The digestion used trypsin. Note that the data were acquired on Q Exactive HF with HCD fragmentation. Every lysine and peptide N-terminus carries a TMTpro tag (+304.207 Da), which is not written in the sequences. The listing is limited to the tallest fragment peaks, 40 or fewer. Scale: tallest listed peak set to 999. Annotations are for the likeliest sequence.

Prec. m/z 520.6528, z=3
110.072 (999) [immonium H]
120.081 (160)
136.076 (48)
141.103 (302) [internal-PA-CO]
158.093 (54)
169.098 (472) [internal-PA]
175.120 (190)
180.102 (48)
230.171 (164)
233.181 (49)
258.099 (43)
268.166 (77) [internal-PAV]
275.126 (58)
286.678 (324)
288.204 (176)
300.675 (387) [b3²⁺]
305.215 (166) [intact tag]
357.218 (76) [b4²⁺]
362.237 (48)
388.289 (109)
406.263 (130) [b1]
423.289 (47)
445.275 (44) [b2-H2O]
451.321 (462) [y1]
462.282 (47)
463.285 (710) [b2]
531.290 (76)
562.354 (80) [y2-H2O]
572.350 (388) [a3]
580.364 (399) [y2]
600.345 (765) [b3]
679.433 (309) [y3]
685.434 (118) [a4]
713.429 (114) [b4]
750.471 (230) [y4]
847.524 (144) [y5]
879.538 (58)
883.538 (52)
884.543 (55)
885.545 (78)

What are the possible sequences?
#1 TGHLPAVEK: near certain

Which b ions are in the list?
b1, b2, b3 and b4.

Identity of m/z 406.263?
Peak m/z 406.263 -> b1: the first residue (T), charge 1+.

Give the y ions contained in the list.
y1, y2, y3, y4 and y5.

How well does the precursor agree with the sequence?
Using the theoretical m/z of 520.6516, one obtains an error of +2.4 ppm.